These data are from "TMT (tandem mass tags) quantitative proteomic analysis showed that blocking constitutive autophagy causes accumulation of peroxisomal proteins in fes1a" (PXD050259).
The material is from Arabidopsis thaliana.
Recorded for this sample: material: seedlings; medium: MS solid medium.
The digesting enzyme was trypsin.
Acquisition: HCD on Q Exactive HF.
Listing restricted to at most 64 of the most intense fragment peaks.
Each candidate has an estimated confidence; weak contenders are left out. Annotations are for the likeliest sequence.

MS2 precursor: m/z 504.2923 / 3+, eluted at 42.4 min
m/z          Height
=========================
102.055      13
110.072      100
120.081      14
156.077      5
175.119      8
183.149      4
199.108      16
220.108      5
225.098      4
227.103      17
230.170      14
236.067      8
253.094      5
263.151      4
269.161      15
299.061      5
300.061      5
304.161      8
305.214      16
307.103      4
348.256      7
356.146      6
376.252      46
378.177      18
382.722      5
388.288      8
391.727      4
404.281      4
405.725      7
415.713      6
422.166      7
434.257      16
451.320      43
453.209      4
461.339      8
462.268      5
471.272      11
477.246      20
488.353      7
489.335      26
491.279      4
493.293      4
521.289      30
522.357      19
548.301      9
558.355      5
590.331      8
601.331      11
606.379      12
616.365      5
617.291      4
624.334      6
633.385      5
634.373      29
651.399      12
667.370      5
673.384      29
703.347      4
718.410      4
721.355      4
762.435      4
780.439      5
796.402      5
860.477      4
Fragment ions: y(1) = 451.320, y(2) = 522.357, y(3) = 651.399, y(4) = 780.439, b(1) = 434.257, b(2) = 521.289, b(3) = 634.373, y(3)-18 = 633.385, y(4)-18 = 762.435, b(3)-18 = 616.365, a(2) = 493.293, a(3) = 606.379, internal PEE = 356.146, imm E = 102.055, intact tag = 305.214
Match: [TMTpro]-ESLPEEAK[TMTpro], probability 0.99
Molecular formula: C54[13C]14H113N11[15N]4O22 | Theoretical neutral mass: 1509.8536 Da | Precursor mass error: +1.0 ppm | Matched intensity: 29% | Bonds covered: 7 of 7 | Precursor neutral mass: 1509.855 Da